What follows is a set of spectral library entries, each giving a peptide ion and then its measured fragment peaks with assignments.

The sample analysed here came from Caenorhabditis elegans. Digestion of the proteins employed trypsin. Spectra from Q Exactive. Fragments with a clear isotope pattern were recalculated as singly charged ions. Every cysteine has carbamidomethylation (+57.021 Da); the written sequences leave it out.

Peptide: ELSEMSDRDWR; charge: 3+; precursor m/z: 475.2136
141.065 = 31,
147.112 = 97,
157.134 = 311,
158.092 = 16 [y1-NH3],
171.076 = 44,
173.091 = 24,
173.128 = 39 [int LS-CO],
175.119 = 198 [y1],
185.091 = 16,
185.129 = 24,
185.164 = 102,
189.086 = 104 [int SE-CO],
196.467 = 15,
197.128 = 364,
199.071 = 40 [int SE-H2O],
201.124 = 26 [int LS],
204.134 = 128,
213.086 = 20,
213.160 = 37,
215.139 = 286 [a2],
216.098 = 33,
217.082 = 152 [int SE],
225.123 = 43 [b2-H2O],
231.097 = 16,
235.143 = 24,
243.132 = 31 [b2],
312.156 = 45 [b3-H2O],
315.165 = 38,
333.177 = 49,
361.199 = 999 [y2],
373.180 = 46,
384.957 = 15,
391.193 = 87,
430.176 = 40,
441.592 = 16,
443.246 = 31,
446.262 = 16,
517.344 = 56,
538.263 = 27,
538.730 = 81 [y8-H2O²⁺],
545.717 = 25,
546.198 = 55,
560.278 = 36,
588.348 = 34,
591.838 = 15,
605.235 = 136,
607.382 = 19,
619.244 = 19,
632.325 = 50 [y4],
659.348 = 16,
687.417 = 26,
716.259 = 17,
734.283 = 17,
749.318 = 15,
817.357 = 57 [y6-NH3],
821.308 = 299,
834.387 = 129 [y6],
897.571 = 16,
965.427 = 345 [y7],
1094.467 = 94 [y8],
1125.943 = 16,
1181.500 = 617 [y9],
1219.464 = 167,
1386.671 = 15
Posterior probability: 99%

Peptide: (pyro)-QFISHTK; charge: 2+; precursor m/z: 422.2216
147.113 = 154 [y1],
155.081 = 76,
158.100 = 24,
173.092 = 217,
173.128 = 42 [int IS-CO],
175.119 = 131,
179.092 = 39,
186.090 = 46,
197.103 = 55 [int SH-CO],
201.086 = 90,
201.123 = 42 [int IS],
203.121 = 112,
208.072 = 36,
225.098 = 424 [int SH],
230.150 = 70 [y2-H2O],
231.113 = 596 [a2],
233.165 = 48,
236.629 = 39 [y4²⁺],
239.114 = 88 [int HT],
248.160 = 347 [y2],
259.107 = 57 [b2],
260.197 = 57,
271.176 = 45,
288.150 = 50,
288.202 = 163,
308.135 = 44 [int SHT-H2O],
320.171 = 23 [int ISH-H2O],
326.145 = 175 [int SHT],
338.182 = 43 [int ISH],
344.197 = 44 [a3],
345.169 = 20,
355.198 = 25,
367.208 = 104 [y3-H2O],
383.192 = 39,
385.218 = 212 [y3],
401.287 = 146,
402.193 = 22,
419.202 = 35,
428.285 = 39,
436.229 = 30,
437.214 = 39,
439.229 = 51 [int ISHT],
454.240 = 292 [y4-H2O],
470.333 = 20,
472.251 = 999 [y4],
472.320 = 86,
474.211 = 86,
527.354 = 122,
543.232 = 40,
561.242 = 24,
567.324 = 75 [y5-H2O],
568.292 = 17,
578.270 = 25 [b5-H2O],
585.335 = 484 [y5],
587.353 = 64,
596.282 = 30 [b5],
614.354 = 48,
642.382 = 167,
676.272 = 74,
715.344 = 39,
773.285 = 23,
791.295 = 108,
825.423 = 108,
843.435 = 403 [prec]
Posterior probability: 99%

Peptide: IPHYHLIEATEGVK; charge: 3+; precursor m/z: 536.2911
147.112 = 626 [y1],
152.056 = 726,
166.062 = 190,
173.092 = 86 [int AT],
183.150 = 101 [a2],
189.086 = 95,
196.333 = 96,
226.044 = 127,
235.119 = 811 [int PH],
239.095 = 170,
249.119 = 93,
273.135 = 124 [int HY-CO],
277.120 = 103,
299.061 = 999,
301.129 = 586 [int HY],
303.203 = 229 [y3],
310.667 = 90,
313.317 = 99,
389.906 = 102,
398.181 = 100 [int PHY],
415.035 = 148,
444.866 = 101,
445.731 = 101,
486.766 = 178,
501.315 = 100,
533.294 = 91 [y5],
604.329 = 550 [y6],
648.322 = 253 [b5],
699.363 = 265,
733.371 = 965 [y7],
733.415 = 333 [a6],
747.383 = 677 [y13²⁺],
747.894 = 469,
761.407 = 173 [b6],
846.460 = 668 [y8],
856.393 = 100,
959.530 = 204 [y9],
992.834 = 112,
994.465 = 104,
1096.604 = 196 [y10],
1493.772 = 377 [y13]
Posterior probability: 99%

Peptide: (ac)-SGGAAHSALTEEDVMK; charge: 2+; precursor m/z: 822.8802
147.113 = 454 [y1],
152.057 = 40,
159.091 = 35,
169.060 = 38 [b2-H2O],
175.119 = 101,
181.108 = 38 [int AH-CO],
190.814 = 36,
209.104 = 70 [int AH],
227.013 = 50,
244.093 = 482 [b3],
246.156 = 547,
260.144 = 59 [y2-H2O],
278.152 = 668 [y2],
297.119 = 40 [b4-H2O],
315.129 = 529 [b4],
324.263 = 41,
377.220 = 232 [y3],
386.166 = 235 [b5],
439.214 = 69 [b10-H2O²⁺],
441.523 = 48,
492.246 = 254 [y4],
495.234 = 88 [a6],
503.731 = 45 [b11-H2O²⁺],
523.225 = 508 [b6],
543.256 = 67,
560.278 = 315,
610.260 = 189 [b7],
621.292 = 333 [y5],
659.341 = 88,
663.281 = 91 [b8-H2O],
674.701 = 44,
681.292 = 177 [b8],
750.336 = 70 [y6],
758.363 = 74 [y15²⁺],
787.371 = 101,
794.376 = 391 [b9],
805.378 = 330,
813.871 = 242 [prec-H2O²⁺],
814.380 = 307 [prec-H2O²⁺ isotope],
851.379 = 281 [y7],
877.422 = 120 [b10-H2O],
895.432 = 44 [b10],
954.440 = 44,
960.433 = 38,
964.463 = 116 [y8],
982.455 = 46,
993.195 = 40,
1024.462 = 61 [b11],
1035.504 = 296 [y9],
1096.530 = 364,
1122.533 = 932 [y10],
1138.184 = 43,
1153.518 = 87 [b12],
1242.577 = 46 [y11-NH3],
1250.527 = 50 [b13-H2O],
1259.592 = 863 [y11],
1268.541 = 999 [b13],
1283.605 = 79,
1330.626 = 43 [y12],
1367.606 = 661 [b14]
Posterior probability: 99%

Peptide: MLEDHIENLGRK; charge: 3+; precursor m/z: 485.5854
147.112 = 242 [y1],
155.081 = 35,
159.063 = 23,
172.115 = 139,
173.091 = 23,
175.119 = 79,
183.113 = 38,
184.599 = 19,
196.324 = 20,
199.180 = 999,
215.139 = 25,
217.082 = 22,
217.136 = 289 [a2],
218.149 = 26,
227.175 = 236,
244.165 = 233,
248.258 = 19,
253.093 = 28,
263.364 = 26,
285.901 = 21,
336.131 = 22,
345.213 = 47,
382.136 = 64 [int EDH],
410.132 = 21,
430.212 = 157,
441.580 = 28,
483.780 = 129 [y8²⁺],
495.215 = 26,
502.211 = 23,
515.065 = 25,
517.262 = 139,
541.293 = 64 [y9²⁺],
544.328 = 24,
587.359 = 30 [y5],
596.802 = 115 [y10-H2O²⁺],
597.321 = 70,
598.314 = 70,
605.814 = 55 [y10²⁺],
616.325 = 257,
648.325 = 24,
716.404 = 173 [y6],
727.363 = 199,
745.372 = 827,
762.360 = 39,
823.503 = 26,
829.491 = 114 [y7],
858.456 = 176,
859.422 = 54,
992.769 = 24,
1047.920 = 23,
1060.098 = 28,
1323.697 = 178 [y11]
Posterior probability: 99%